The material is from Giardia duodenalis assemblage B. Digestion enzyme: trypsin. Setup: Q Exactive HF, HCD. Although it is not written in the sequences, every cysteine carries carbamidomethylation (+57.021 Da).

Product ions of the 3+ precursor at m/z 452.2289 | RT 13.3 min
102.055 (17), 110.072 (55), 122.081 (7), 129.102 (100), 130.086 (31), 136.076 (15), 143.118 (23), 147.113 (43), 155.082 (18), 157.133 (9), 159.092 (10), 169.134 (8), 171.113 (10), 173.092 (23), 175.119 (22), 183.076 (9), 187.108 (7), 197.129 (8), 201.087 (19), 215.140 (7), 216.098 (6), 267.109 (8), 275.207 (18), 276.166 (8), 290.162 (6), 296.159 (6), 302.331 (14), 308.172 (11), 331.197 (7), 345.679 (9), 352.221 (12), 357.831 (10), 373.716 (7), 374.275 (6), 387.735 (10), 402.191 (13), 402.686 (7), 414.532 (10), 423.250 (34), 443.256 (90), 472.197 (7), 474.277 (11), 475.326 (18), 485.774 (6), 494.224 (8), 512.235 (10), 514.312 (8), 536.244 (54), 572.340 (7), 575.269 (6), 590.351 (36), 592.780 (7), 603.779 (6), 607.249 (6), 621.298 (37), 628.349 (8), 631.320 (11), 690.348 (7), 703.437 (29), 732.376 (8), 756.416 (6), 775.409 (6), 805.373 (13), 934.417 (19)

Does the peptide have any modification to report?
No modification to report.

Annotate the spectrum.
102.06 [immonium E] | 110.07 [immonium H] | 129.10 [y1-H2O] | 130.09 [y1-NH3] | 143.12 [a2] | 147.11 [y1] | 171.11 [b2] | 187.11 [y2-NH3] | 308.17 [internal-GIH] | 345.68 [y6++] | 357.83 [y9+++] | 414.53 [y11+++] | 474.28 [y4] | 536.24 [y9++] | 592.78 [y10++] | 621.30 [y11++] | 690.35 [y6] | 805.37 [y7] | 934.42 [y8]

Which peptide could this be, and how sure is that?
1. LGIHEDSENRGK (prob. 99%)
Probably mixed in: EALDTVKK [z=2] - 201.09 [b2] | 275.21 [y2] | 374.28 [y3] | 475.33 [y4] | 590.35 [y5] | 703.44 [y6]